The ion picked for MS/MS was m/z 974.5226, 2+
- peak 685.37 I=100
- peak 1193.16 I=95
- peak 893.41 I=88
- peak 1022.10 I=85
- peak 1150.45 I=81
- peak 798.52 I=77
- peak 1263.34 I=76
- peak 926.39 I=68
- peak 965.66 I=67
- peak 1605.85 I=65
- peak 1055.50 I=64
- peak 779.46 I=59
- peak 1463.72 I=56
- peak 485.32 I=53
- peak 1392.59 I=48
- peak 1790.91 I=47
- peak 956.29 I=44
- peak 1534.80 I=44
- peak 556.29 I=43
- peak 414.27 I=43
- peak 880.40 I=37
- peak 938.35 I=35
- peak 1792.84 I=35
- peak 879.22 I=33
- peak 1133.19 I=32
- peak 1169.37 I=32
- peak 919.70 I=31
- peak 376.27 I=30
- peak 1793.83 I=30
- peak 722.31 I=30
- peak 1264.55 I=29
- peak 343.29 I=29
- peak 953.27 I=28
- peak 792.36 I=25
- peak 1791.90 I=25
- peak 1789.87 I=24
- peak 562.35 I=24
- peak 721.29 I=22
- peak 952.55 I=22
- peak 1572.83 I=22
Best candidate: (tmt)-LAAAELQENGC(cam)WK(tmt)
Conf.: confident, 99%
Precursor error: +0.9 ppm | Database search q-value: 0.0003 | Protein: Glucose 1,6-bisphosphate synthase (PGM2L1, Q6PCE3) | Residues: 338-350 | Taxon: Homo sapiens | Stretches of unproven order: none
Annotation:
- b1, 343.29
- y1, 376.27
- b2, 414.27
- b3, 485.32
- b4, 556.29
- y2, 562.35
- b5, 685.37
- y3, 722.31
- y4, 779.46
- b6, 798.52
- y5, 893.41
- b7, 926.39
- parent-H2O^2, 965.66
- b8, 1055.50
- y7, 1150.45
- b9, 1169.37
- y8, 1263.34
- y9, 1392.59
- y10, 1463.72
- y11, 1534.80
- b12, 1572.83
- y12, 1605.85

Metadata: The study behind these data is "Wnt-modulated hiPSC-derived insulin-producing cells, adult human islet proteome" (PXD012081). Sample species: Homo sapiens. Conditions of this sample: run type: fraction series; material: hiPSC-derived pancreatic endocrine cells and adult pancreatic islets (mixed in TMT pool); extract: basic pH reversed-phase peptide fraction. Enzyme: trypsin. Instrument and fragmentation method: Orbitrap Fusion, CID. Fragment m/z values are accurate only to about 0.5.